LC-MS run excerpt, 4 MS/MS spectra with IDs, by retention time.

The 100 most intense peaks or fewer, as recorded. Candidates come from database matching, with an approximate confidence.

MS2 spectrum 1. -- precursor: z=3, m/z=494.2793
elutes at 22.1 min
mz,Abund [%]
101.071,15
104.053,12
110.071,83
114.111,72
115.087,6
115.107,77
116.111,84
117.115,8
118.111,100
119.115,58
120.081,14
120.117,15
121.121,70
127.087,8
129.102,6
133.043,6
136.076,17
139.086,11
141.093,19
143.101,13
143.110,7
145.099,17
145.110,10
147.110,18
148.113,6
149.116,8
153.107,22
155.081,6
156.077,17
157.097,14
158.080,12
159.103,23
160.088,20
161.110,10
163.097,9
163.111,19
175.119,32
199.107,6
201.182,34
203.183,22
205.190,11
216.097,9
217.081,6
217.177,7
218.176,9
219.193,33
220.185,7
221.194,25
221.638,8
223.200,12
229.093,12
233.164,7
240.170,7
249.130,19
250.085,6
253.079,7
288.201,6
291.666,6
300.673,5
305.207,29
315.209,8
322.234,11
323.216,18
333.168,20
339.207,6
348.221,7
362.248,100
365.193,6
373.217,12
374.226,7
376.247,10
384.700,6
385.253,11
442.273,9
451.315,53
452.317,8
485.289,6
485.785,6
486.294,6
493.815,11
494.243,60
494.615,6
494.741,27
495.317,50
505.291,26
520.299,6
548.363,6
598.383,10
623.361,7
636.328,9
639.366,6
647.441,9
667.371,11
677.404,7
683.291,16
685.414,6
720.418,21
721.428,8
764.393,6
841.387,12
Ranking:
1. (itraq8)-HTGEGPFK(itraq8) (probable)
Elemental formula: C53[13C]14H105N17[15N]2O18
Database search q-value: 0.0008
Protein match: Putative zinc finger protein 85-like (C7M84_002638, A0A3R7SWI3)
Peak labels:
mz,ion
118.111,reporter ion
116.111,reporter ion
110.071,imm(H)
115.107,reporter ion
114.111,reporter ion
121.121,reporter ion
119.115,reporter ion
451.315,y1
120.117,reporter ion
598.383,y2
442.273,b1
221.638,b1++
452.317,y1 M+1
117.115,reporter ion
348.221,y3++
384.700,b5-H2O++
365.193,b4++
291.666,b3-H2O++
300.673,b3++

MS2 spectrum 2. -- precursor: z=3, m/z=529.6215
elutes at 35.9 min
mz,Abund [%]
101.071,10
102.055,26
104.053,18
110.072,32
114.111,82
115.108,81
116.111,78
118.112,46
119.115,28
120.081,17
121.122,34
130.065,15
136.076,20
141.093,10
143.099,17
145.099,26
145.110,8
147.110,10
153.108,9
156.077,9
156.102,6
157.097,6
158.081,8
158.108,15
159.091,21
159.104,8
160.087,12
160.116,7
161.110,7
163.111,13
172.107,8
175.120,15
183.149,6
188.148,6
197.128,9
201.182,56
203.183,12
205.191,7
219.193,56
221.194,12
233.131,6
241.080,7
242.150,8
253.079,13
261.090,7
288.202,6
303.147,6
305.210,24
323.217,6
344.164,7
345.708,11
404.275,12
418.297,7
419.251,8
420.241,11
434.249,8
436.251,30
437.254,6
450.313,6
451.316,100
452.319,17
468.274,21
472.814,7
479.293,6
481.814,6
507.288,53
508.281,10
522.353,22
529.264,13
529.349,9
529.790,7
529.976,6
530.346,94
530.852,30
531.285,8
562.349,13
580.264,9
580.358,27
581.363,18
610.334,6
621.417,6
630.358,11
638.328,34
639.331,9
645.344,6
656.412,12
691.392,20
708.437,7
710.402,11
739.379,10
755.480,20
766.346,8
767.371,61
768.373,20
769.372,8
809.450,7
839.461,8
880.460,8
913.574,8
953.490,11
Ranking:
1. (itraq8)-DC(cam)WAEGIK(itraq8) (probable)
Elemental formula: C56[13C]14H111N17[15N]2O20S
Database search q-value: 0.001
Protein match: Putative beta-1,4-glucuronyltransferase 1 (C7M84_013931, A0A3R7Q3Z6)
Peak labels:
mz,ion
451.316,y1
114.111,reporter ion
115.108,reporter ion
116.111,reporter ion
118.112,reporter ion
121.122,reporter ion
119.115,reporter ion
102.055,imm(E)
305.210,intact tag
159.091,imm(W)
452.319,y1 M+1
420.241,b1
580.264,b2
766.346,b3
621.417,y3

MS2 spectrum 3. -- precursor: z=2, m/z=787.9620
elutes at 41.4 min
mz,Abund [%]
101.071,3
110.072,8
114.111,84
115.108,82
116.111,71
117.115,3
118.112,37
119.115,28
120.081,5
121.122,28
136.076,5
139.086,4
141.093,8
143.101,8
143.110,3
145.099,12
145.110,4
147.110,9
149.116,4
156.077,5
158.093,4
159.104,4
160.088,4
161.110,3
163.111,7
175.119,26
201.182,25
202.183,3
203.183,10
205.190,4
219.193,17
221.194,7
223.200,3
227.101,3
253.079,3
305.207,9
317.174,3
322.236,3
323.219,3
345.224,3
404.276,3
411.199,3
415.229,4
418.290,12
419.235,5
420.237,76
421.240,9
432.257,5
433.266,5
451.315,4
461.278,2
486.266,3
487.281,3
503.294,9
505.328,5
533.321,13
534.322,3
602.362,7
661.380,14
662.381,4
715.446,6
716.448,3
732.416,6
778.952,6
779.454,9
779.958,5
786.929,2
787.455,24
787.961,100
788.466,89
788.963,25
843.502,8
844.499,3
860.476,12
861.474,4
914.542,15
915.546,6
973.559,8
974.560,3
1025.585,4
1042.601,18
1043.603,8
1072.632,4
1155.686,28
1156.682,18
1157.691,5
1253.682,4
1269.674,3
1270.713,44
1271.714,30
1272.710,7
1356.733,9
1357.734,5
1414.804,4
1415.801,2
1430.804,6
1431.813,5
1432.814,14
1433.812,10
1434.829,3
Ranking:
1. (itraq8)-DIQAQLVASGIR (confident)
Elemental formula: C61[13C]7H119N20[15N]O21
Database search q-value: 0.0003
Protein match: VWFA domain-containing protein (C7M84_015310, A0A423SR26)
Peak labels:
mz,ion
787.961,precursor++
788.466,precursor++ M+1
114.111,reporter ion
115.108,reporter ion
420.237,b1
116.111,reporter ion
118.112,reporter ion
119.115,reporter ion
1155.686,y11
121.122,reporter ion
175.119,y1
788.963,precursor++ M+2
1042.601,y10
1156.682,y11 M+1
914.542,y9
661.380,b3
533.321,b2
860.476,b5
421.240,b1 M+1
779.454,precursor-NH3++
503.294,y5
1043.603,y10 M+1
973.559,b6
843.502,y8
602.362,y6
915.546,y9 M+1
732.416,b4
715.446,y7
778.952,precursor-H2O++
432.257,y4
505.328,a2
1157.691,y11 M+2
779.958,precursor-NH3++ M+1
1072.632,b7
158.093,y1-NH3
861.474,b5 M+1
1025.585,y10-NH3
415.229,y4-NH3
662.381,b3 M+1
345.224,y3
534.322,b2 M+1
117.115,reporter ion
844.499,y8 M+1
101.071,imm(Q)
974.560,b6 M+1
486.266,y5-NH3
716.448,y7 M+1

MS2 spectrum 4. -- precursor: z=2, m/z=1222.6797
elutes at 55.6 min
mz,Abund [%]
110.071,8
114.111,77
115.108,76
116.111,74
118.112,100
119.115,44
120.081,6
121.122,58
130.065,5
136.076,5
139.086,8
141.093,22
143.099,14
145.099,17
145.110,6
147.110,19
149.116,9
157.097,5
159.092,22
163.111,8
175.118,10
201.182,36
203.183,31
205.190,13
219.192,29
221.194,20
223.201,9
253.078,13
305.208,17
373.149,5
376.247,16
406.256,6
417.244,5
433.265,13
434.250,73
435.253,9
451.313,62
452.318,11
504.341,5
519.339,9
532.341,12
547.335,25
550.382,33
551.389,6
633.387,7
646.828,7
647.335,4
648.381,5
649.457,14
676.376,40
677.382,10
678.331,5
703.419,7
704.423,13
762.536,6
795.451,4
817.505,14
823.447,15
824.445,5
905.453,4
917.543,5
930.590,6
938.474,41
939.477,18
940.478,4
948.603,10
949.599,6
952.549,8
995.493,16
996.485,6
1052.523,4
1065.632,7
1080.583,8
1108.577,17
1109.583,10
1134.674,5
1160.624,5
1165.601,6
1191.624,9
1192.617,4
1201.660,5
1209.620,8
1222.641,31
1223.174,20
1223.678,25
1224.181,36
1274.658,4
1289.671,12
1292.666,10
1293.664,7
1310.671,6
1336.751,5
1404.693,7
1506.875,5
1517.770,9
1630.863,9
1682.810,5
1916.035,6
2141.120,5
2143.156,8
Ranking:
1. (itraq8)-ELEFDGLTTWGELVVK(itraq8) (confident)
Elemental formula: C99[13C]14H178N24[15N]2O33
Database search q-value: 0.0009
Protein match: Dipeptidase (C7M84_002357, A0A423TR38)
Peak labels:
mz,ion
118.112,reporter ion
114.111,reporter ion
115.108,reporter ion
116.111,reporter ion
434.250,b1
451.313,y1
121.122,reporter ion
119.115,reporter ion
938.474,b5
676.376,b3
550.382,y2
547.335,b2
159.092,imm(W)
939.477,b5 M+1
305.208,intact tag
1108.577,b7
995.493,b6
823.447,b4
649.457,y3
452.318,y1 M+1
1292.666,b9-H2O
948.603,y6
1109.583,b7 M+1
677.382,b3 M+1
435.253,b1 M+1
519.339,a2
1191.624,b8-H2O
1209.620,b8
1080.583,a7
1293.664,b9-H2O M+1
406.256,a1
551.389,y2 M+1
1310.671,b9
762.536,y4
930.590,y6-H2O
949.599,y6 M+1
648.381,a3
1682.810,b12
1506.875,y11
824.445,b4 M+1
1336.751,y9
1134.674,y7
373.149,internal WGE
795.451,a4
940.478,b5 M+2
1192.617,b8-H2O M+1

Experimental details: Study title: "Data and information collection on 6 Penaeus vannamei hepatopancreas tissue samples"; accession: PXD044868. Species: Penaeus vannamei. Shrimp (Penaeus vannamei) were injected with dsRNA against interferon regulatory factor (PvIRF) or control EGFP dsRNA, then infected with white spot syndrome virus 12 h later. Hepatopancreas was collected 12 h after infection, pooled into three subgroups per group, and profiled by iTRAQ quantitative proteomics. The sample: material: hepatopancreas; treatment: white spot syndrome virus infection; time: 12 h post infection. Peptides were generated by digestion with trypsin. Instrument = Q Exactive HF.